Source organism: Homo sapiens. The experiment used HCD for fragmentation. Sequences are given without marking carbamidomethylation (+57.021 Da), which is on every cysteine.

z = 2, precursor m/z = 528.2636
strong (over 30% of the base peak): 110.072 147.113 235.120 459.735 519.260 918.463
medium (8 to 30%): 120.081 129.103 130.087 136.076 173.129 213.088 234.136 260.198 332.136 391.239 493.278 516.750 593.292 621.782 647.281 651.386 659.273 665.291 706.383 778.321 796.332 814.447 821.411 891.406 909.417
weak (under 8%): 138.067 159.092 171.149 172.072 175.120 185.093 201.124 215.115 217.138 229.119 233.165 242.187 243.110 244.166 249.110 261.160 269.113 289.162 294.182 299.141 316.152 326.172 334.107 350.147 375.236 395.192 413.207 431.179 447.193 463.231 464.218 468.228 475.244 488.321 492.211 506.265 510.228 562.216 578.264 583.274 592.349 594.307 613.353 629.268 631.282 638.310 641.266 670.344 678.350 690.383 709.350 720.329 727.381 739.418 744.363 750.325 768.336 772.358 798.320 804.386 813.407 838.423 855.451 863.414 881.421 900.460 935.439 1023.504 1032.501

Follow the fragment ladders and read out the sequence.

The 2+ precursor ion, m/z 528.2636, has neutral mass 1054.513 Da.

y series (read from the C-terminus; start 19.018, water plus a proton):
y1 147.113: +128.095 = K
y2 260.198: +113.085 = L/I
y3 391.239: +131.041 = M
y4 506.265: +115.026 = D
y5 593.292: +87.027 = S
y6 706.383: +113.091 = L/I
y7 821.411: +115.028 = D
y8 918.463: +97.052 = P
Mass difference, last y ion to MH+: 137.06 = H

From a start of one proton (1.007), the b ions read from the N-terminal end:
b2 235.120: +234.113 = tentatively A + Y, or F + S, or H + P, order unknown
b3 350.147: +115.027 = D
b4 463.231: +113.084 = L/I
b6 665.291: +202.060 = tentatively A + M, or D + S, order unknown
b7 796.332: +131.041 = M
b8 909.417: +113.085 = L/I
From the final b ion to the whole peptide (MH+ minus water): 128.09 = K

The matched peptide reads HPDLSDMLK and has a calculated mass of 1054.512 Da. The steps do not tell L from I, so the letters chosen there are not shown by the ladders.

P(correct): 0.99
Ion assignments:
110.072 → H immonium
129.103 → y1-H2O
130.087 → y1-NH3
147.113 → y1
173.129 → internal LS-CO
185.093 → internal PD-CO
201.124 → internal LS
213.088 → internal PD
229.119 → internal DL
235.120 → b2
242.187 → y2-H2O
260.198 → y2
316.152 → internal DLS
326.172 → internal PDL
332.136 → b3-H2O
334.107 → internal SDM
350.147 → b3
391.239 → y3
413.207 → internal PDLS
431.179 → internal DLSD
447.193 → internal LSDM
459.735 → y8++
463.231 → b4
506.265 → y4
519.260 → precursor-H2O++
593.292 → y5
647.281 → b6-H2O
659.273 → internal PDLSDM
665.291 → b6
706.383 → y6
768.336 → a7
778.321 → b7-H2O
796.332 → b7
804.386 → y7-NH3
821.411 → y7
881.421 → a8
891.406 → b8-H2O
900.460 → y8-H2O
909.417 → b8
918.463 → y8